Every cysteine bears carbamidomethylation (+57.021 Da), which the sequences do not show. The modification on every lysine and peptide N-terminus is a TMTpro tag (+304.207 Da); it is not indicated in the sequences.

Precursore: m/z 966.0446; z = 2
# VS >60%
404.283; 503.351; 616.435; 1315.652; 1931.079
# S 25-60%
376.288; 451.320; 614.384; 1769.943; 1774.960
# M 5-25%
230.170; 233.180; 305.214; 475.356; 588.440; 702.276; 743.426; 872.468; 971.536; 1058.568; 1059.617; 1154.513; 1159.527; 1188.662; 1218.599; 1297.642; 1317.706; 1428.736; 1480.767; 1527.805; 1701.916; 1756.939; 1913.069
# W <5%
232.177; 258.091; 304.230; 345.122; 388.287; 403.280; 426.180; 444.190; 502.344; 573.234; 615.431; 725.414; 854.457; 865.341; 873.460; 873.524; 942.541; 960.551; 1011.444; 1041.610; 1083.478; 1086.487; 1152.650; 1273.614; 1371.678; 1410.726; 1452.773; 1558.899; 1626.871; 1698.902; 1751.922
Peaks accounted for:
451.320 → y1 +K
614.384 → y2 +Y
743.426 → y3 +E
872.468 → y4 +E
971.536 → y5 +V
1058.568 → y6 +S
1218.599 → y7 +C
1315.652 → y8 +P
1428.736 → y9 +L
1527.805 → y10 +V
404.283 → b1 +V
503.351 → b2 +V
616.435 → b3 +L
873.524 → b5 +PC
960.551 → b6 +S
1059.617 → b7 +V
1188.662 → b8 +E
1317.706 → b9 +E
1480.767 → b10 +Y
725.414 → y3-H2O
854.457 → y4-H2O
1297.642 → y8-H2O
1410.726 → y9-H2O
942.541 → b6-H2O
1041.610 → b7-H2O
376.288 → a1
475.356 → a2
588.440 → a3
1452.773 → a10
1931.079 → parent
258.091 → internal-PC
345.122 → internal-PCS
444.190 → internal-PCSV
573.234 → internal-PCSVE
702.276 → internal-PCSVEE
305.214 → cleaved tag
Top hit: VVLPCSVEEYK
Assignment confidence: firm
Formula: C75[13C]14H145N15[15N]4O25S
Explained intensity: 80%
Bonds covered: 10 of 10
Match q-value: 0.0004

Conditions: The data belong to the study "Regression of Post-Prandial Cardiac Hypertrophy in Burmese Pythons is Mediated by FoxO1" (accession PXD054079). Organism(s): Python bivittatus. Sample details: material: heart ventricle tissue; mixed: pooled feeding timepoints (TMT multiplex). The peptides result from digestion with trypsin. Analysis was carried out on Q Exactive HF-X. Fragment m/z values are singly charged equivalents where a charge could be assigned, and as recorded otherwise.